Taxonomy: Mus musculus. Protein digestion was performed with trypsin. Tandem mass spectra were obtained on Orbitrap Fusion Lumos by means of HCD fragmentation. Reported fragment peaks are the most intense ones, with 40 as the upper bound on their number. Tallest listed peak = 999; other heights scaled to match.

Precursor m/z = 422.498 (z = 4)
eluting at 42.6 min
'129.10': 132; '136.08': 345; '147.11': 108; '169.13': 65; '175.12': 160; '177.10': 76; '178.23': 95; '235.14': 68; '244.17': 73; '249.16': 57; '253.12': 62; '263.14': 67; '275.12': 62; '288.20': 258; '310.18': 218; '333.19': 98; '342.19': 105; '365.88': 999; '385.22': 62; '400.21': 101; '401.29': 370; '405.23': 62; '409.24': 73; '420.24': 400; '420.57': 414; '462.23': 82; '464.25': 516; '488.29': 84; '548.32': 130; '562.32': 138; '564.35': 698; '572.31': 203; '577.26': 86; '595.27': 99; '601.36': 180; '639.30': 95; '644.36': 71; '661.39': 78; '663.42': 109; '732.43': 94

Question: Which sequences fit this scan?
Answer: RLDREEKPVYILR
Confidence: near certain, 99%
Close rivals: none close

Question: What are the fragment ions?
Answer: 564.35 is y4+; 464.25 is b7++; 401.29 is y3+; 136.08 is Y immonium; 288.20 is y2+; 175.12 is y1+; 562.32 is b9++; 663.42 is y5+; 342.19 is b8+++; 400.21 is b6++; 488.29 is internal KPVY; 385.22 is b3+